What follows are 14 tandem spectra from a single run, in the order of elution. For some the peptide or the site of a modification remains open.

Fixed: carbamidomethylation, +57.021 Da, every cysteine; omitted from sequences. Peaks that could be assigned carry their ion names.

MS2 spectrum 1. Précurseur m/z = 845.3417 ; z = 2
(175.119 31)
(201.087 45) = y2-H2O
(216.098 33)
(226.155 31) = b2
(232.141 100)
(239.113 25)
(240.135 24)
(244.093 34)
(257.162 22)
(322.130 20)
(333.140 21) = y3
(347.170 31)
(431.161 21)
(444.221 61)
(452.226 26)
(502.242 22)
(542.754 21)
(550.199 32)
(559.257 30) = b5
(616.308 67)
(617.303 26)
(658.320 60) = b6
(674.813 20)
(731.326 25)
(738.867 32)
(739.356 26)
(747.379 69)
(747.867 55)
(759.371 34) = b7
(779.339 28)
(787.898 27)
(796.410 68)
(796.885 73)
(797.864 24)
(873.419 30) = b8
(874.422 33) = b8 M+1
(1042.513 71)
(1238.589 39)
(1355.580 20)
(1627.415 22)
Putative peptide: KPDSMVTNS(+79.97)STENEA [40%]; or KPDSMVTNSS(+79.97)TENEA [40%]; or KPDSMVTNSST(+79.97)ENEA [10%]
The doubt is over which residue is modified.
Species: Mus musculus

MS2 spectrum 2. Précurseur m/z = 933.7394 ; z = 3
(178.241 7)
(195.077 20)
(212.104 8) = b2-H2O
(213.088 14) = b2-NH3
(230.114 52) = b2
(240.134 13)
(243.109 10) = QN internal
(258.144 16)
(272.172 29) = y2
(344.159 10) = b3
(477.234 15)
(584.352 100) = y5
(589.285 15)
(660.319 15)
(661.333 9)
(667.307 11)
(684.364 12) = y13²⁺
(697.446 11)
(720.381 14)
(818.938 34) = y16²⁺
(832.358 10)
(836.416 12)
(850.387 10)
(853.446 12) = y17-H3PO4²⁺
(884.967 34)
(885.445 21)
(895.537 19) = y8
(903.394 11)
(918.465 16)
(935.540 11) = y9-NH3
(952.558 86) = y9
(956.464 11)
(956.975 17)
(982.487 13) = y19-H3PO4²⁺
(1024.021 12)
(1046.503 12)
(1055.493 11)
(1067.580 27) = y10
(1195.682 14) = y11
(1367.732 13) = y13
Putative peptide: TQNSCM(+15.99)EES(+79.97)PTAGDKDGPTLPSKPR [99%]
Species: Mus musculus

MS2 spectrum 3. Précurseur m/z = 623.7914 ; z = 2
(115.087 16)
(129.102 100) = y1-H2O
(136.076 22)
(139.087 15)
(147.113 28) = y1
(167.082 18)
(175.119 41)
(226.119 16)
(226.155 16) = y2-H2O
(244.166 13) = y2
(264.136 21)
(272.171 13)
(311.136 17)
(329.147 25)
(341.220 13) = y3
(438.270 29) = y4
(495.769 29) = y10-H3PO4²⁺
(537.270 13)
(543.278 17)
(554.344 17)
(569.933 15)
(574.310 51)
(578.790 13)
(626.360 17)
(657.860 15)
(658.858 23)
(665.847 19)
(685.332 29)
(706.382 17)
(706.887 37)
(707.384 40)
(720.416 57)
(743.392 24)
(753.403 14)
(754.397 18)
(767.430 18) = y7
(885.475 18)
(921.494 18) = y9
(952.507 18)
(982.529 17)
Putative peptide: GTS(+79.97)PGSELPPPK [95%]
Species: Mus musculus

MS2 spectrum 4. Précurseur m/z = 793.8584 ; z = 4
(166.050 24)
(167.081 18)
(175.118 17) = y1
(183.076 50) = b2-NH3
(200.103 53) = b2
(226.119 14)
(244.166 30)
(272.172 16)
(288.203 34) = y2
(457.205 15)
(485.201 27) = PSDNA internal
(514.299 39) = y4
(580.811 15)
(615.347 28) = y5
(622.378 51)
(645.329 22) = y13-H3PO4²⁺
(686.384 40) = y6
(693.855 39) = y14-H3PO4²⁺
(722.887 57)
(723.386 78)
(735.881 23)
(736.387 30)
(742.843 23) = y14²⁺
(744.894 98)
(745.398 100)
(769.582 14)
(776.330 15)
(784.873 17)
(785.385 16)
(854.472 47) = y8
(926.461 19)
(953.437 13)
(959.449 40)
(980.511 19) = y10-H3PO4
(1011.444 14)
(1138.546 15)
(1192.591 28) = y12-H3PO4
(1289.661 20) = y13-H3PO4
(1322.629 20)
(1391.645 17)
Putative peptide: AQPSDNAPEKGNKS(+79.97)PSPPPDGS(+79.97)PAATPEIR [50%]; or AQPSDNAPEKGNKSPS(+79.97)PPPDGS(+79.97)PAATPEIR [30%]; or AQPS(+79.97)DNAPEKGNKSPSPPPDGS(+79.97)PAATPEIR [5%]
The doubt is over which residue is modified.
Species: Mus musculus

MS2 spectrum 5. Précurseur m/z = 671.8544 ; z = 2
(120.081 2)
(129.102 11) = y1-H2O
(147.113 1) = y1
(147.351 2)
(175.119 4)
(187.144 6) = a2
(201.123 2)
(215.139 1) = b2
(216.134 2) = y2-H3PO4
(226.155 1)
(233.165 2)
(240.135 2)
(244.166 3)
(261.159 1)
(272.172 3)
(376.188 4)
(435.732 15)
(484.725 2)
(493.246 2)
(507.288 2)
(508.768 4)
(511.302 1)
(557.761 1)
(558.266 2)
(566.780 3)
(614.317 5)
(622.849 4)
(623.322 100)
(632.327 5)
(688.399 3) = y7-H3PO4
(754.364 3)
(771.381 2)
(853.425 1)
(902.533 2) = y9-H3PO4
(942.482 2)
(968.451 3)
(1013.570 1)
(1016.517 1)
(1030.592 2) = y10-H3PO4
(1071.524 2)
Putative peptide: TIQTLGSLSKS(+79.97)K [60%]; or TIQTLGS(+79.97)LSKSK [15%]; or TIQT(+79.97)LGSLSKSK [10%]; or something else [15%]
The doubt is over which residue is modified.
Species: Mus musculus

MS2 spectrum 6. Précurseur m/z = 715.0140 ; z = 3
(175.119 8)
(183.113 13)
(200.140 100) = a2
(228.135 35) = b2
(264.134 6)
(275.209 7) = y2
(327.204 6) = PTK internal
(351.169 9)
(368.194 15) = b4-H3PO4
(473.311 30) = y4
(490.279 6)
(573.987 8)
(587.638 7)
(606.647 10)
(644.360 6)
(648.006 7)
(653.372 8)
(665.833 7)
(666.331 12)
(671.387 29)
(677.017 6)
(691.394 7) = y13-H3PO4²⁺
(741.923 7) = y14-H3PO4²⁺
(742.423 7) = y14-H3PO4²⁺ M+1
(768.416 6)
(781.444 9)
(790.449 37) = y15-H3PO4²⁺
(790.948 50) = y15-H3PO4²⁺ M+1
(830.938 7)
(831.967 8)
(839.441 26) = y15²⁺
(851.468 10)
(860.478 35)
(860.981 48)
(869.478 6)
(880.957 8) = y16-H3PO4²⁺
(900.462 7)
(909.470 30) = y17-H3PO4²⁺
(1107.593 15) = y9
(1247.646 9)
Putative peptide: NLGT(+79.97)PTSSTPRPSIT(+79.97)PTKK [40%]; or NLGT(+79.97)PTS(+79.97)STPRPSITPTKK [15%]; or NLGT(+79.97)PTSSTPRPS(+79.97)ITPTKK [15%]; or NLGT(+79.97)PTSS(+79.97)TPRPSITPTKK [10%]; or something else [20%]
The doubt is over which residue is modified.

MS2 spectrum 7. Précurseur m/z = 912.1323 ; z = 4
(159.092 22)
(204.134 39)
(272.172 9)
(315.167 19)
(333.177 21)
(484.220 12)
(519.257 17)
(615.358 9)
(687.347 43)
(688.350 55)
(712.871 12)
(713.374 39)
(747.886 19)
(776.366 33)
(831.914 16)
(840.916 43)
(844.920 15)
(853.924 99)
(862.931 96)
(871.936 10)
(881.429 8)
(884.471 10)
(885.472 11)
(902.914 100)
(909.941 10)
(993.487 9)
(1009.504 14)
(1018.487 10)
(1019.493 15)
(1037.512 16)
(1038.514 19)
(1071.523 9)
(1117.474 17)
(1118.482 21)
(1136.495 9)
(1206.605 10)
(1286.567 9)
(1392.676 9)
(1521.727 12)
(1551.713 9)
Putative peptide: not identified

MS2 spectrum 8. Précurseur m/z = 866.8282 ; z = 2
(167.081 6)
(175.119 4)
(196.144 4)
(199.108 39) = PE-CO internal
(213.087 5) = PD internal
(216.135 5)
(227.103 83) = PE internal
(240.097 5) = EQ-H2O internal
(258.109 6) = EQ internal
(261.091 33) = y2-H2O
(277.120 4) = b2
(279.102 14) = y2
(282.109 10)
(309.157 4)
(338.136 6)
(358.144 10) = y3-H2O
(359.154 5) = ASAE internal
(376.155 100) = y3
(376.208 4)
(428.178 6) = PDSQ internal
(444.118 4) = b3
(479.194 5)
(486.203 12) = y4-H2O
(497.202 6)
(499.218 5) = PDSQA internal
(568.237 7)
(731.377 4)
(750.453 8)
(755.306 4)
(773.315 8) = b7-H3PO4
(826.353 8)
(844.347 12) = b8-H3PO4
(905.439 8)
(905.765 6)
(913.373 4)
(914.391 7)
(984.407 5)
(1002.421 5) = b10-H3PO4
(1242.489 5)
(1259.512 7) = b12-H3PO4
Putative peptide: FES(+79.97)PDSQASAEQPEM [85%]; or FESPDS(+79.97)QASAEQPEM [10%]; or FESPDSQAS(+79.97)AEQPEM [5%]
The doubt is over which residue is modified.
Species: Mus musculus

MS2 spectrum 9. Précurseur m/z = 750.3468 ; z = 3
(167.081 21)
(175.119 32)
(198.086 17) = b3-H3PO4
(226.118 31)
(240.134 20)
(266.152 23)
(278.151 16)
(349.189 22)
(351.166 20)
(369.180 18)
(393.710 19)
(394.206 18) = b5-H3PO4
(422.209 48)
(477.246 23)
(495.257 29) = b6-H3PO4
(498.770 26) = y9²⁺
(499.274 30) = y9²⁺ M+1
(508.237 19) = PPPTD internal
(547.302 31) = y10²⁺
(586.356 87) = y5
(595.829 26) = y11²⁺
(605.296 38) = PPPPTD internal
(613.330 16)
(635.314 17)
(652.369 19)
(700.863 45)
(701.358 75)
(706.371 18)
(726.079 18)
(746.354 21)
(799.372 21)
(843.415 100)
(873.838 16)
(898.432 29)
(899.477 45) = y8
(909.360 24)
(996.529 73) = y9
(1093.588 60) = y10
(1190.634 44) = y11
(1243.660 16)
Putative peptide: GAS(+79.97)PVTPS(+79.97)TTPPPPTDPQLTK [30%]; or GAS(+79.97)PVTPSTT(+79.97)PPPPTDPQLTK [30%]; or GAS(+79.97)PVTPST(+79.97)TPPPPTDPQLTK [10%]; or GASPVT(+79.97)PSTT(+79.97)PPPPTDPQLTK [5%]; or something else [25%]
The doubt is over which residue is modified.

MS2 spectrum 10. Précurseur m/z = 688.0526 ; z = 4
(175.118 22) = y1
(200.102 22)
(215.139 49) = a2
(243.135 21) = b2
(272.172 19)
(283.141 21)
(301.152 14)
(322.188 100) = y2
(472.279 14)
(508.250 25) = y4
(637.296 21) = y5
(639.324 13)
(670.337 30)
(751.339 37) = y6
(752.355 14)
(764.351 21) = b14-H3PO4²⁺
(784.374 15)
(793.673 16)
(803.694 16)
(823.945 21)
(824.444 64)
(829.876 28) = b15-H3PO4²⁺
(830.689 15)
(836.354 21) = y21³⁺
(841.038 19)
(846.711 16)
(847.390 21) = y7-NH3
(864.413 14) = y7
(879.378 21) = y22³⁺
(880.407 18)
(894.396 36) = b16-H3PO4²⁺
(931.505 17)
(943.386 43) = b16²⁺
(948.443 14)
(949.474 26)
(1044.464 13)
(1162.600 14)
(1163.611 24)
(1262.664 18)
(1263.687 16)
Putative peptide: LEELRDGAES(+79.97)SRDSMEINEADFR [40%]; or LEELRDGAESS(+79.97)RDSMEINEADFR [30%]; or LEELRDGAESSRDS(+79.97)MEINEADFR [20%]
The doubt is over which residue is modified.
Species: Mus musculus

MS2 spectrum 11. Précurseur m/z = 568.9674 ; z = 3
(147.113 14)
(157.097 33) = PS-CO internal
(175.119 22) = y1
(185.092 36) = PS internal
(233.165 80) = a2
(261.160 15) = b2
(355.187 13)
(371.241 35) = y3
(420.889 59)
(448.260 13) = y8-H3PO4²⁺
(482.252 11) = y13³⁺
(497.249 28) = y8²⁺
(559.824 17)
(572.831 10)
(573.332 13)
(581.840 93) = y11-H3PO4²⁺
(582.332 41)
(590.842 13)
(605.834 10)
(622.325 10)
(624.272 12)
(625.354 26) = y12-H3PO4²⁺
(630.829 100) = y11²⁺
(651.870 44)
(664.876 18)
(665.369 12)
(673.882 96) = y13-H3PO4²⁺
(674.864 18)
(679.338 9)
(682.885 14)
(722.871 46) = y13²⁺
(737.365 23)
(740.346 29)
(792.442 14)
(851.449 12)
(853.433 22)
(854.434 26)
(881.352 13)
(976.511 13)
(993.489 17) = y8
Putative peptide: LFPSPGLPTRTS(+79.97)PVR [70%]; or LFPSPGLPTRT(+79.97)SPVR [10%]; or LFPSPGLPT(+79.97)RTSPVR [5%]
The doubt is over which residue is modified.
Species: Mus musculus

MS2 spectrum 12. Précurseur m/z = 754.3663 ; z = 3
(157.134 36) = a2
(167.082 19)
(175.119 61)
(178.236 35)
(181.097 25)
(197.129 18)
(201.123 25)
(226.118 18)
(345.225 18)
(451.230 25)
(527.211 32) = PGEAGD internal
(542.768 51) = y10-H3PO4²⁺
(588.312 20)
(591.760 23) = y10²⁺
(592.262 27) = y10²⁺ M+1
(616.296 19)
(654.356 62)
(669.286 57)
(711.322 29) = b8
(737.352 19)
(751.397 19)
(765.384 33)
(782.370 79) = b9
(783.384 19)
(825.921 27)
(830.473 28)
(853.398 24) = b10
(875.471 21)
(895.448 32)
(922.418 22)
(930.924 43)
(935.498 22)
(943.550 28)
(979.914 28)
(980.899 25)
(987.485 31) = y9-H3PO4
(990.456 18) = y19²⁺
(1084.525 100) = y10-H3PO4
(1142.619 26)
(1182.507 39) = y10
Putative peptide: AIPGEAGDAAILPSLS(+79.97)QEGQEK [80%]; or AIPGEAGDAAILPS(+79.97)LSQEGQEK [10%]
The doubt is over which residue is modified.
Species: Mus musculus

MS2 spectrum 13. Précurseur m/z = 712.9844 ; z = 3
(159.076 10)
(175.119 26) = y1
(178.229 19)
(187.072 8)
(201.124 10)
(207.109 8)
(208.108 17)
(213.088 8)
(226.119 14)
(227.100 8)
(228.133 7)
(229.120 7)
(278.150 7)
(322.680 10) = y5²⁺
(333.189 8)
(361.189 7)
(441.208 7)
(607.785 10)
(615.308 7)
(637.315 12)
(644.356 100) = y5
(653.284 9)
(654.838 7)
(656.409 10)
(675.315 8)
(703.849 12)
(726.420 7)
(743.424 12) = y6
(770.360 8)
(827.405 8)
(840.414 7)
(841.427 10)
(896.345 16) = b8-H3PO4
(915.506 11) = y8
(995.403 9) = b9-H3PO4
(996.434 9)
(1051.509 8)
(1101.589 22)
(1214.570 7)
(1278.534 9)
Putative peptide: KS(+79.97)STVS(+79.97)EDVEATVPMLQR [20%]; or KSS(+79.97)TVS(+79.97)EDVEATVPMLQR [20%]; or KS(+79.97)S(+79.97)TVSEDVEATVPMLQR [15%]; or KSST(+79.97)VS(+79.97)EDVEATVPMLQR [15%]; or something else [30%]
The doubt is over which residue is modified.

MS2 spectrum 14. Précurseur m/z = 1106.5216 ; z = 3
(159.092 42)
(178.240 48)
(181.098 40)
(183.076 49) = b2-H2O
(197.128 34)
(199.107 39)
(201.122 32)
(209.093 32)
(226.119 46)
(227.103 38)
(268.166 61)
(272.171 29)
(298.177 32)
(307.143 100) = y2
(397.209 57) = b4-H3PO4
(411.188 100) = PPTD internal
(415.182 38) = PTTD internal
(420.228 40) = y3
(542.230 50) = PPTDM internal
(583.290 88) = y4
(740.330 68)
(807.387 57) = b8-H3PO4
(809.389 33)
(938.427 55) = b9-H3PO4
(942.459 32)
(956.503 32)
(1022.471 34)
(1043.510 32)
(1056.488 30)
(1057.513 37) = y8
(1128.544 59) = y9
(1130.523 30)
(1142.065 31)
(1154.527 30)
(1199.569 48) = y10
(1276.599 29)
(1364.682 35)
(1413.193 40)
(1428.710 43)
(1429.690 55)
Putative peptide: (+42.01)-SALT(+79.97)PPTDMPTPTTDKITQAAMETIYLCK [70%]; or (+42.01)-S(+79.97)ALTPPTDMPTPTTDKITQAAMETIYLCK [10%]; or something else [20%]
The doubt is over which residue is modified.

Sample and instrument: Sample origin: Mus musculus. Mice were injected in the cortex or striatum with mouse alpha-synuclein preformed fibrils (PFFs) or monomeric alpha-synuclein as control to model early synucleinopathy. Phosphoproteomics of sensorimotor cortex homogenates 3 months post-injection compares PFF- versus monomer-injected animals for each injection site. Conditions of this sample: strain: C57; material: sensorimotor cortex homogenate; treatment: monomeric alpha-synuclein (control); time: 3 months post-injection; extract: phosphopeptide enrichment (PolyMAC). The sample was digested using trypsin. Spectra were recorded on Orbitrap Fusion Lumos using HCD fragmentation.